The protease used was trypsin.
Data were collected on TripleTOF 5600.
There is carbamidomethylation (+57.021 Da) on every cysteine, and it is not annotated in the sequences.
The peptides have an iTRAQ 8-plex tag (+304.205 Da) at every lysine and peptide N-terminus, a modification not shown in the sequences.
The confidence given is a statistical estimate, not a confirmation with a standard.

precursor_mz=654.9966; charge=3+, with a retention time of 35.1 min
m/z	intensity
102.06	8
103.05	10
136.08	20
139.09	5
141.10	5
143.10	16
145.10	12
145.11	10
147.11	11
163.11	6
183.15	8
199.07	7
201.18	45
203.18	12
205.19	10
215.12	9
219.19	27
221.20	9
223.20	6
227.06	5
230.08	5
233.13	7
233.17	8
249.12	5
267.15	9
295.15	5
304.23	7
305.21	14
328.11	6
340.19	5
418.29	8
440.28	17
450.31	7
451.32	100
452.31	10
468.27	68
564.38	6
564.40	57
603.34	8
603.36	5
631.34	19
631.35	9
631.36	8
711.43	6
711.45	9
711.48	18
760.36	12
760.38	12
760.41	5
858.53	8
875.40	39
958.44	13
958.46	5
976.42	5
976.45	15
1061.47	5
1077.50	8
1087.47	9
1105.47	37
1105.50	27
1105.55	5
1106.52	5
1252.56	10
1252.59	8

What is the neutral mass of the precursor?
The value is 1961.968 Da, the product of (m/z − 1.00728) and 3.

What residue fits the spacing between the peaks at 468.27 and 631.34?
Gap of 163.07 observed, consistent with residue mass 163.06 for tyrosine (Y).

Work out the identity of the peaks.
y1 +K (451.32), y2 +I (564.40), y4 +FF (858.53), b1 +Y (468.27), b2 +Y (631.34), b3 +E (760.38), b4 +D (875.40), b5 +T (976.45), b6 +E (1105.50), b7 +F (1252.56), b5-18 (958.44), b6-18 (1087.47), a1 (440.28), a2 (603.34), a6 (1077.50), FF-28 internal (267.15), FF internal (295.15), immonium E (102.06), immonium Y (136.08), cleaved tag (305.21), b6 iso1 (1106.52)

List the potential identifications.
YYEDTEFFIK
Estimated confidence: 99%